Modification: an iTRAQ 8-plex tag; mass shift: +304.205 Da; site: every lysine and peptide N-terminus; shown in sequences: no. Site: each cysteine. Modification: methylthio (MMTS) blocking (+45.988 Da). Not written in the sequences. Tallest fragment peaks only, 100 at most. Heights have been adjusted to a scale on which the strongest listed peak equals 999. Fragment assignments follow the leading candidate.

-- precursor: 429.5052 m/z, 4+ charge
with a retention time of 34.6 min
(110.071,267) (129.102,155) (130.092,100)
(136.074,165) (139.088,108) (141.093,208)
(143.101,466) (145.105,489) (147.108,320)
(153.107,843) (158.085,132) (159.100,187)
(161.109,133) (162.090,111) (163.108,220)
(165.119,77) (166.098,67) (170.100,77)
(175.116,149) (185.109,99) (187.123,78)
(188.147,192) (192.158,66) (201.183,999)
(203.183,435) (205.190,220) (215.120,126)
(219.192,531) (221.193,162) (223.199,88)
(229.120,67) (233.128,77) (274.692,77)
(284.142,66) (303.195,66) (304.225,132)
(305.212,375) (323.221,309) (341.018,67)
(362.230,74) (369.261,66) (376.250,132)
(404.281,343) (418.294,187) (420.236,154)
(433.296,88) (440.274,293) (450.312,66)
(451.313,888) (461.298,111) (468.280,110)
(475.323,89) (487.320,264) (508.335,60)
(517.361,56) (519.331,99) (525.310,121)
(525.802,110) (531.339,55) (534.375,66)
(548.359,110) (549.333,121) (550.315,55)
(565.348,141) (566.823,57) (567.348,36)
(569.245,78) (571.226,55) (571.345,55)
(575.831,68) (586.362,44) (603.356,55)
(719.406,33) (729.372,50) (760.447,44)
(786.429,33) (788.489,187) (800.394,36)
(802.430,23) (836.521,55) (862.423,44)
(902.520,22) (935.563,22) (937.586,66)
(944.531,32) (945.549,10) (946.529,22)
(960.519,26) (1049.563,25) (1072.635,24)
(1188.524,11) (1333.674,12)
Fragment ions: {"tag ion": 305.212, "b1": 404.281, "y1": 451.313, "b5++": 468.280, "b2": 517.361, "b6++": 525.310, "b7-H2O++": 566.823, "b7++": 575.831, "b4": 788.489, "b5": 935.563}
Match: VIRDFNTNK
How sure: good, 90%
PTMs: only the fixed ones
Calculated mass: 1713.9987 Da
Mass error: -4.1 ppm
Backbone bonds with an ion: 7 of 8
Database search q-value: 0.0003

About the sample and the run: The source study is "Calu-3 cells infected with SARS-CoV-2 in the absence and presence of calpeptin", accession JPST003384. The sample was obtained from Homo sapiens. Experimental condition: strain: Calu-3; material: cells. Enzyme used for proteolysis: trypsin. Instrument for these spectra: TripleTOF 5600.